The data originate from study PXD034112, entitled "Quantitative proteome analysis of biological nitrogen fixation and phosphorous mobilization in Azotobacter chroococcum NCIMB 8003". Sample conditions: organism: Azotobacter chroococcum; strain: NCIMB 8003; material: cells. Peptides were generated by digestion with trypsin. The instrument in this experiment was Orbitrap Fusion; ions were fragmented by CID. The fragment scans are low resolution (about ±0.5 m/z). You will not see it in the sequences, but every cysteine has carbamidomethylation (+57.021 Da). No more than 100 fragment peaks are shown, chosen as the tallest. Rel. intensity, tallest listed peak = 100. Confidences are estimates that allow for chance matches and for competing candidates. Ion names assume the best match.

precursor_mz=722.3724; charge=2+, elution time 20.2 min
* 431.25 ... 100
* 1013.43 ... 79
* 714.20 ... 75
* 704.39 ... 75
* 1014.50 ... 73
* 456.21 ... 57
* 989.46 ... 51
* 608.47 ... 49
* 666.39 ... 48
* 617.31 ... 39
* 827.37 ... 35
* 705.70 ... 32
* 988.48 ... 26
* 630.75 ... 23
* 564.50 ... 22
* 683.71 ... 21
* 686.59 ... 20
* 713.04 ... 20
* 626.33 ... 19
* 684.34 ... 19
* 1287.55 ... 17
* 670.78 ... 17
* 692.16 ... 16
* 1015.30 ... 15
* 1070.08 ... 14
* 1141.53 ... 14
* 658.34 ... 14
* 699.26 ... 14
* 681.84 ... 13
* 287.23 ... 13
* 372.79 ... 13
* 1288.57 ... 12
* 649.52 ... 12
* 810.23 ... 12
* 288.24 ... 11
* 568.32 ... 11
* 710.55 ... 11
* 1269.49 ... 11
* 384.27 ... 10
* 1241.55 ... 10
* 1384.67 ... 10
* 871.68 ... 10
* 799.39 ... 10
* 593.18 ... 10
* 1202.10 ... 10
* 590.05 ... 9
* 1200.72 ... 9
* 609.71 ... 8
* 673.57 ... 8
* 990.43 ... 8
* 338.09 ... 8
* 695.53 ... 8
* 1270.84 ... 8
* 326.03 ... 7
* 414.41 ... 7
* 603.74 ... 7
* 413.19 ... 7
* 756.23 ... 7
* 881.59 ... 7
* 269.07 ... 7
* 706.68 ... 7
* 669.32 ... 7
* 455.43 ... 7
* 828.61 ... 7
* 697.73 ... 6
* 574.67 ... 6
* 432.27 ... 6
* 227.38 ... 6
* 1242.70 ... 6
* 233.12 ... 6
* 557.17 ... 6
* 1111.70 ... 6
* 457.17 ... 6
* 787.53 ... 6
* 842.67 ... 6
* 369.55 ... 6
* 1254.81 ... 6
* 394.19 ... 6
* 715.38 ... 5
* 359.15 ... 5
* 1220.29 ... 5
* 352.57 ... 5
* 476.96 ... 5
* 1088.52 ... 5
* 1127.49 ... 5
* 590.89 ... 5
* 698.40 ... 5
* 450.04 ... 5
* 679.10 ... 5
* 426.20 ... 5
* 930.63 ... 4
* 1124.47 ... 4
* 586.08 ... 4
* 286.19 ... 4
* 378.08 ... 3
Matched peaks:
m/z 431.25: y3
m/z 617.31: y5
m/z 988.48: y8
m/z 1287.55: y11
m/z 456.21: b4
m/z 698.40: b6
m/z 827.37: b7
m/z 1013.43: b9
m/z 1141.53: b10
m/z 1269.49: b11
m/z 286.19: y2-NH3
m/z 413.19: y3-H2O
m/z 568.32: b5-NH3
m/z 1124.47: b10-NH3
m/z 557.17: a5
m/z 799.39: a7
m/z 1241.55: a11
m/z 714.20: p-NH3²⁺
m/z 432.27: y3 iso1
m/z 457.17: b4 iso1
m/z 1288.57: y11 iso1
Ranking:
1. RSPDELEADKQR, probability 0.99
Mods: none
Observed mass: 1442.730 Da
Order not shown by the fragments: S2-D4, E5-L6, A8-D9